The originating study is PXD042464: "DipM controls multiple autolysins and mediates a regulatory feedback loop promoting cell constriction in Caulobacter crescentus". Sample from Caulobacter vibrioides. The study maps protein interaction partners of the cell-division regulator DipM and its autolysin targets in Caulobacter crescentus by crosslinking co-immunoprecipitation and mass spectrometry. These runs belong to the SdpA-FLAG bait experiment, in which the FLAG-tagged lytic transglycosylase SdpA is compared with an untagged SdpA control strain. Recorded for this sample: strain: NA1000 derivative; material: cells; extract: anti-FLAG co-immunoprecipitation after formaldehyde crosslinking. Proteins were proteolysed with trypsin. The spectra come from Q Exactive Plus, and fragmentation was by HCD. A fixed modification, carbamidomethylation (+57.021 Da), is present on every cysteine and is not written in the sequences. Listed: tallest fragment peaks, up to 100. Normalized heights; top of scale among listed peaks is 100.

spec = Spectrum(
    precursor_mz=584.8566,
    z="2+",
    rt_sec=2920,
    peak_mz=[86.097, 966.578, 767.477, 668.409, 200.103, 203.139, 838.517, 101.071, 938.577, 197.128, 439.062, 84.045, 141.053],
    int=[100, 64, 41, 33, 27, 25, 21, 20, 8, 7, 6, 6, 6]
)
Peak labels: 84.045 imm E-H2O | 86.097 imm L/I | 101.071 imm Q | 200.103 int. AQ | 203.139 y2 | 668.409 b6 | 767.477 b7 | 838.517 b8 | 938.577 a9 | 966.578 b9
Plausible peptides:
1) RVLEGLVAQIA (probable, 90%)
Monoisotopic mass: 1167.6976 Da; Mass error: +0.9 ppm; From protein: Single domain receiver protein MrrA (mrrA, A0A0H3CCE3); Order not fixed by the main ion series: R1-L6, I10-A11